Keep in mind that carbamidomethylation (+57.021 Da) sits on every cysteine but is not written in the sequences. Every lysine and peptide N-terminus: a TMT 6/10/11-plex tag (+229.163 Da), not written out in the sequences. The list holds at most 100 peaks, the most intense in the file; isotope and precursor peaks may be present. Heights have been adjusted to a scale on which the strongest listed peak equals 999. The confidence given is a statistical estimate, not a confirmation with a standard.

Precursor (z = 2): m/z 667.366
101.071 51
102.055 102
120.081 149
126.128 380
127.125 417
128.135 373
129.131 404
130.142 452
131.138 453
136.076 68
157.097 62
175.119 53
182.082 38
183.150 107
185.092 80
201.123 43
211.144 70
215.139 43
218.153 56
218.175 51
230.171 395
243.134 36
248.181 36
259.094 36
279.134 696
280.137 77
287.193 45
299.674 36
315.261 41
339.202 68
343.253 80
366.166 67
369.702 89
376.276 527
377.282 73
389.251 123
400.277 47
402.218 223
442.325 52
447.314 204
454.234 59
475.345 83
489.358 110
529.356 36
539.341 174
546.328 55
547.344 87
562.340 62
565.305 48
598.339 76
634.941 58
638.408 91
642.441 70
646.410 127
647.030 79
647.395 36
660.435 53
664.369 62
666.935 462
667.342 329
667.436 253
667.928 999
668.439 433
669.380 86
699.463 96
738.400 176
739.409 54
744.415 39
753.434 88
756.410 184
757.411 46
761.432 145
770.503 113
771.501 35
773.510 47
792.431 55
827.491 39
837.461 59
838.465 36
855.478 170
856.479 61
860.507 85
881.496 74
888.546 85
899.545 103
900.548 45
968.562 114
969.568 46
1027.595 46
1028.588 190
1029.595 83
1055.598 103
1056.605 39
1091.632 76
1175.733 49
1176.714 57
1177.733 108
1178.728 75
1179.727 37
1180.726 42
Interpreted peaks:
ion	m/z
reporter	126.128
reporter	127.125
reporter	128.135
reporter	129.131
reporter	130.142
reporter	131.138
Y immonium	136.076
y1	182.082
tag ion	230.171
y2	279.134
y2 isotope	280.137
b1	287.193
y3	366.166
b2	402.218
b4	598.339
b5	669.380
b6-H2O	738.400
b6-H2O isotope	739.409
b6	756.410
b6 isotope	757.411
b7-H2O	837.461
b7-H2O isotope	838.465
b7	855.478
b7 isotope	856.479
b8	968.562
b8 isotope	969.568
a9	1027.595
b9	1055.598
b9 isotope	1056.605
Likeliest peptide: GDPVASVLSPY
ID confidence: very strong
Modified residues: only the fixed ones; Calculated monoisotopic mass: 1332.7128 Da; Explained intensity: 41%

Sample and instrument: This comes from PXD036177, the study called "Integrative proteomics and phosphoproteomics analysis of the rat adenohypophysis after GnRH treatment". The sample comes from Rattus norvegicus. Sample conditions: material: adenohypophysis; multiplexed conditions: negative control and GnRH (gonadorelin) treated. The peptides come from proteins digested with trypsin. These are HCD spectra acquired on Q Exactive HF.